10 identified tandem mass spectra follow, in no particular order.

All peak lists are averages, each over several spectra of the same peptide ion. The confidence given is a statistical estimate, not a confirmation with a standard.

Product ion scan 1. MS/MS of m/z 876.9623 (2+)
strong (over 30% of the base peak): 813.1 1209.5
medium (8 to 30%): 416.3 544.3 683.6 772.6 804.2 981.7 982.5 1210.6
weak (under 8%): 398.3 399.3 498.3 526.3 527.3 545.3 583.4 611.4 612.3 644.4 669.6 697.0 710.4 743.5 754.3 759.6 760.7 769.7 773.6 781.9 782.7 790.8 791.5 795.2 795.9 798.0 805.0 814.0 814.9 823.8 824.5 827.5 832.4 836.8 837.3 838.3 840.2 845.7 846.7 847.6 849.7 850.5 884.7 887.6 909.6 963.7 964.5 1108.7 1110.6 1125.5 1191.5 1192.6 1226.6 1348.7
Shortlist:
  AGMTHIVRDLDRPGSK (secure, 99%)
Labelled peaks: 544.3 is y5, 772.6 is y7, 813.1 is y14²⁺, 498.3 is b5, 611.4 is b6, 710.4 is b7, 981.7 is b9, 1209.5 is b11, 683.6 is b12²⁺, 526.3 is y5-H2O, 1192.6 is b11-NH3, 804.2 is b15²⁺ or y14-H2O²⁺, 545.3 is y5 13C, 612.3 is b6 13C, 773.6 is y7 13C, 1210.6 is b11 13C

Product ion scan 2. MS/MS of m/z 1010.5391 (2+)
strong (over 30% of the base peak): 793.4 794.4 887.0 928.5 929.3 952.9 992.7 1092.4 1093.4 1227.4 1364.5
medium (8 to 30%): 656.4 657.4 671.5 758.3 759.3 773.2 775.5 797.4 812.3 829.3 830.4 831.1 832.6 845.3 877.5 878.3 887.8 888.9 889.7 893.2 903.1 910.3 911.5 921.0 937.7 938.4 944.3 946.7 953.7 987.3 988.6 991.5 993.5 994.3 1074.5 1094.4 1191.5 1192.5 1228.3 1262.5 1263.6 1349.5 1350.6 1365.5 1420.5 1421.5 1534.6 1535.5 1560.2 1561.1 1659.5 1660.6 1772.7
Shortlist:
  DKLENASAVSPDHPVVITK (secure, 99%)
Labelled peaks: 656.4 is y6, 793.4 is y7, 1092.4 is y10, 1191.5 is y11, 1262.5 is y12, 1349.5 is y13, 1420.5 is y14, 1534.6 is y15, 832.6 is y16²⁺, 952.9 is y18²⁺, 758.3 is b7, 829.3 is b8, 928.5 is b9, 1227.4 is b12, 1364.5 is b13, 1659.5 is b16, 1772.7 is b17, 887.0 is b17²⁺, 1074.5 is y10-H2O, 812.3 is b8-NH3, 910.3 is b9-H2O, 657.4 is y6 13C, 794.4 is y7 13C, 1093.4 is y10 13C, 1192.5 is y11 13C, 1228.3 is b12 13C, 1263.6 is y12 13C, 1350.6 is y13 13C, 1365.5 is b13 13C, 1421.5 is y14 13C, 1535.5 is y15 13C, 1660.6 is b16 13C

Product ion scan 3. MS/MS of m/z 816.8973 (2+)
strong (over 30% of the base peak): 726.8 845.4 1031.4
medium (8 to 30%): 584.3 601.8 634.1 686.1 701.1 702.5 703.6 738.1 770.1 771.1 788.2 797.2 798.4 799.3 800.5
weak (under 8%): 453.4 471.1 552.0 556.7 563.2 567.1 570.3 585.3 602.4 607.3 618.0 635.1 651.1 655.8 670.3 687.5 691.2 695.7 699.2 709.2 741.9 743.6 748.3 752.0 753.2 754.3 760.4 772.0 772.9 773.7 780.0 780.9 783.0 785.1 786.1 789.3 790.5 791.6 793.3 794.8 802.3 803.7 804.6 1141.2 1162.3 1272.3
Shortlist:
  EINNMWPGQAMTLK (secure, 99%)
Labelled peaks: 563.2 is y5, 691.2 is y6, 748.3 is y7, 845.4 is y8, 1031.4 is y9, 471.1 is b4, 788.2 is b6, 1272.3 is b11, 584.3 is b5-H2O, 770.1 is b6-H2O, 771.1 is b6-NH3, 772.0 is b6-NH3 13C, 789.3 is b6 13C

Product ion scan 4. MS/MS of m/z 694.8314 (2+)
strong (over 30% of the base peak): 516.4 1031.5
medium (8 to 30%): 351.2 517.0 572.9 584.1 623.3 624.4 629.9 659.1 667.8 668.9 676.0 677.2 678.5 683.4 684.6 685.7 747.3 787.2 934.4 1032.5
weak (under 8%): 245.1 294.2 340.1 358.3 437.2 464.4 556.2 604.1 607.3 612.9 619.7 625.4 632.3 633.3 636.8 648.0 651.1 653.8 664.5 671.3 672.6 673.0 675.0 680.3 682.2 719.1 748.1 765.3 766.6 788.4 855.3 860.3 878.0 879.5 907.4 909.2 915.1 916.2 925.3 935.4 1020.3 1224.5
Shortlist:
  EDLPFYC(+57.02)IGFK (secure, 99%)
Labelled peaks: 294.2 is y2, 351.2 is y3, 464.4 is y4, 624.4 is y5, 787.2 is y6, 934.4 is y7, 1031.5 is y8, 516.4 is y8²⁺, 572.9 is y9²⁺, 245.1 is b2, 358.3 is b3, 765.3 is b6, 925.3 is b7, 607.3 is y5-NH3, 340.1 is b3-H2O, 437.2 is b4-H2O, 584.1 is b5-H2O, 747.3 is b6-H2O, 907.4 is b7-H2O, 1020.3 is b8-H2O, 1224.5 is b10-H2O, 625.4 is y5 13C, 935.4 is y7 13C, 1032.5 is y8 13C

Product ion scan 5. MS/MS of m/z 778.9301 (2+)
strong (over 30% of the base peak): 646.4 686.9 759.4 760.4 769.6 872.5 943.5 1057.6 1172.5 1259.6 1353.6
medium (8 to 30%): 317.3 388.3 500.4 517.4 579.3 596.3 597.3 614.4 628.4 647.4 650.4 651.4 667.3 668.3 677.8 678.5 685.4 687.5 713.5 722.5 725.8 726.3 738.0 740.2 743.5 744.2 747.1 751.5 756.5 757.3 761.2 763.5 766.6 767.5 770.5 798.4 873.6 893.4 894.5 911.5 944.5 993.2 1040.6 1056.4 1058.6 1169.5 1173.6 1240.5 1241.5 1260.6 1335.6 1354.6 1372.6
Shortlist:
  IALSDNALIEEALGK (secure, 99%)
Labelled peaks: 317.3 is y3, 388.3 is y4, 517.4 is y5, 646.4 is y6, 759.4 is y7, 872.5 is y8, 943.5 is y9, 1057.6 is y10, 1172.5 is y11, 1259.6 is y12, 1372.6 is y13, 686.9 is y13²⁺, 722.5 is y14²⁺, 500.4 is b5, 614.4 is b6, 685.4 is b7, 798.4 is b8, 911.5 is b9, 1040.6 is b10, 1169.5 is b11, 1240.5 is b12, 1353.6 is b13, 596.3 is b6-H2O, 597.3 is b6-NH3, 667.3 is b7-H2O, 668.3 is b7-NH3, 893.4 is b9-H2O, 894.5 is b9-NH3, 1335.6 is b13-H2O, 769.6 is parent-H2O²⁺, 647.4 is y6 13C, 760.4 is y7 13C, 873.6 is y8 13C, 944.5 is y9 13C, 1058.6 is y10 13C, 1173.6 is y11 13C, 1241.5 is b12 13C, 1260.6 is y12 13C, 1354.6 is b13 13C

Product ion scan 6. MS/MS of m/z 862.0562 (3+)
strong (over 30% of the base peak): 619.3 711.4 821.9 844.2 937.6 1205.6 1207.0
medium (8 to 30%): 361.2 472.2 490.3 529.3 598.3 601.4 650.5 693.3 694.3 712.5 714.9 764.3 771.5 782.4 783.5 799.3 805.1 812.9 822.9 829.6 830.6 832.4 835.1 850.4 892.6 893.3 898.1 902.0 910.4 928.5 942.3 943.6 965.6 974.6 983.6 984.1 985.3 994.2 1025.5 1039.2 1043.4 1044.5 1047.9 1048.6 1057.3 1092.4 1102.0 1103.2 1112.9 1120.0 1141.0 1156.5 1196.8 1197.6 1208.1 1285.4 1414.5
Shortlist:
  GNPLDTLC(+57.02)ATLEELM(+15.99)QYEEGER (secure, 99%)
Labelled peaks: 361.2 is y3, 490.3 is y4, 619.3 is y5, 782.4 is y6, 910.4 is y7, 1057.3 is y8, 529.3 is y8²⁺, 650.5 is y10²⁺, 714.9 is y11²⁺, 771.5 is y12²⁺, 821.9 is y13²⁺, 937.6 is y15²⁺, 994.2 is y16²⁺, 1044.5 is y17²⁺, 1102.0 is y18²⁺, 1207.0 is y20²⁺, 598.3 is b6, 711.4 is b7, 942.3 is b9, 1043.4 is b10, 1156.5 is b11, 1414.5 is b13, 902.0 is b16²⁺, 983.6 is b17²⁺, 1047.9 is b18²⁺, 1112.9 is b19²⁺, 1141.0 is b20²⁺, 1205.6 is b21²⁺, 693.3 is b7-H2O, 1025.5 is b10-H2O, 974.6 is b17-H2O²⁺, 764.3 is b14²⁺ or y6-H2O, 712.5 is b7 13C, 783.5 is y6 13C

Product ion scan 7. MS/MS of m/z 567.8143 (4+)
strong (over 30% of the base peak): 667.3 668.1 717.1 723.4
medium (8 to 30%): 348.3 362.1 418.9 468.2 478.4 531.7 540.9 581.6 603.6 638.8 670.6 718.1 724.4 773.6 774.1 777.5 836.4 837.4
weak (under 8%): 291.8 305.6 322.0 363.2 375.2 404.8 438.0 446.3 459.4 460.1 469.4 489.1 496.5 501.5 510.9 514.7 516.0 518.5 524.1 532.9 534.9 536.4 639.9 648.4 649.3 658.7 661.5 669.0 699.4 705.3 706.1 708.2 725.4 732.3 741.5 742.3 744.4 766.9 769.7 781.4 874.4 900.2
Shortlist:
  C(+57.02)VRPPIIVGDVYRPAPMTVK (secure, 99%)
Labelled peaks: 478.4 is y4, 531.7 is y9²⁺, 581.6 is y10²⁺, 638.8 is y11²⁺, 667.3 is y12²⁺, 717.1 is y13²⁺, 773.6 is y14²⁺, 670.6 is y18³⁺, 723.4 is b6, 362.1 is b6²⁺, 836.4 is b7, 418.9 is b7²⁺, 468.2 is b8²⁺, 724.4 is b6 13C, 837.4 is b7 13C

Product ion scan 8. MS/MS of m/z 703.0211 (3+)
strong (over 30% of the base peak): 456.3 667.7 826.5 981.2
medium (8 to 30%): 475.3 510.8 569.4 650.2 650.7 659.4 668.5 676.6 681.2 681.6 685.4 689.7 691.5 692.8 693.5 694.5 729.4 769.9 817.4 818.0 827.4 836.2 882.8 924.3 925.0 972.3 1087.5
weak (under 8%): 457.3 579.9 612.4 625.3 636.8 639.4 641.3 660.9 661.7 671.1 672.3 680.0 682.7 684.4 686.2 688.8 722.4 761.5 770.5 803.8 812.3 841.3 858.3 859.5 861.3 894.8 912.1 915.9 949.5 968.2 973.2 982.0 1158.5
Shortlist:
  HEAAEALGGIANDEC(+57.02)LPVLK (secure, 99%)
Labelled peaks: 456.3 is y4, 569.4 is y5, 729.4 is y6, 858.3 is y7, 1087.5 is y9, 1158.5 is y10, 579.9 is y10²⁺, 693.5 is y13²⁺, 722.4 is b7, 836.2 is b9, 949.5 is b10, 475.3 is b10²⁺, 510.8 is b11²⁺, 625.3 is b13²⁺, 689.7 is b14²⁺, 769.9 is b15²⁺, 826.5 is b16²⁺, 924.3 is b18²⁺, 981.2 is b19²⁺, 817.4 is b16-H2O²⁺, 457.3 is y4 13C

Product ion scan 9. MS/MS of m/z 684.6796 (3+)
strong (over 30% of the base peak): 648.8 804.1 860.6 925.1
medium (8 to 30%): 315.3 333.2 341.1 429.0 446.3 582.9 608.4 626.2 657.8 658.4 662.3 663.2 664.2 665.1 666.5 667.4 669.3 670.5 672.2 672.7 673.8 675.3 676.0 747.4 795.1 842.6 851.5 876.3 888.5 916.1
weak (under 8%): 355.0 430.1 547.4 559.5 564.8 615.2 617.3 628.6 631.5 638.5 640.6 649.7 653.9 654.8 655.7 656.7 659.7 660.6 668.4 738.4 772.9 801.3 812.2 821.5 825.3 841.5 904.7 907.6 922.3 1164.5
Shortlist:
  E(-18.01)DALSHVSTGGGASLELLEGK (secure, 99%)
Labelled peaks: 333.2 is y3, 446.3 is y4, 559.5 is y5, 801.3 is y7, 888.5 is y8, 922.3 is b9, 547.4 is b12²⁺, 1164.5 is b13, 582.9 is b13²⁺, 626.2 is b14²⁺, 747.4 is b16²⁺, 804.1 is b17²⁺, 860.6 is b18²⁺, 925.1 is b19²⁺, 795.1 is b17-H2O²⁺, 851.5 is b18-H2O²⁺, 916.1 is b19-H2O²⁺

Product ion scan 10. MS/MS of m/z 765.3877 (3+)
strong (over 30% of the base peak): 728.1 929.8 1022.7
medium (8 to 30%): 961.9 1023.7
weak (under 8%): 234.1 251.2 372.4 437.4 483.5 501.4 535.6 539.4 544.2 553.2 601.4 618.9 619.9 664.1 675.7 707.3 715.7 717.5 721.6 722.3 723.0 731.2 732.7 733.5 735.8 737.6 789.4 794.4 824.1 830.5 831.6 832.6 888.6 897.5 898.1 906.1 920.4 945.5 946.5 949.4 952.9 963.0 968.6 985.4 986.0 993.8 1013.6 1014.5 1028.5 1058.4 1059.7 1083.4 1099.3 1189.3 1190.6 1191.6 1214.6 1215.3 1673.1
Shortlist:
  IHGEPLFSSHMLDLSEEPKK (secure, 99%)
Labelled peaks: 372.4 is y3, 501.4 is y4, 717.5 is y6, 830.5 is y7, 945.5 is y8, 1058.4 is y9, 664.1 is y11²⁺, 929.8 is y16²⁺, 1022.7 is y18²⁺, 728.1 is y19³⁺, 251.2 is b2, 618.9 is b11²⁺, 675.7 is b12²⁺, 789.4 is b14²⁺, 897.5 is b16²⁺, 961.9 is b17²⁺, 1013.6 is y18-H2O²⁺, 824.1 is b15-H2O²⁺, 888.6 is b16-H2O²⁺, 831.6 is y7 13C, 946.5 is y8 13C

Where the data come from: Sample species: Schizosaccharomyces pombe. MS/MS fragmentation: CID. Fragment masses are of low resolution, good to about 0.5 m/z.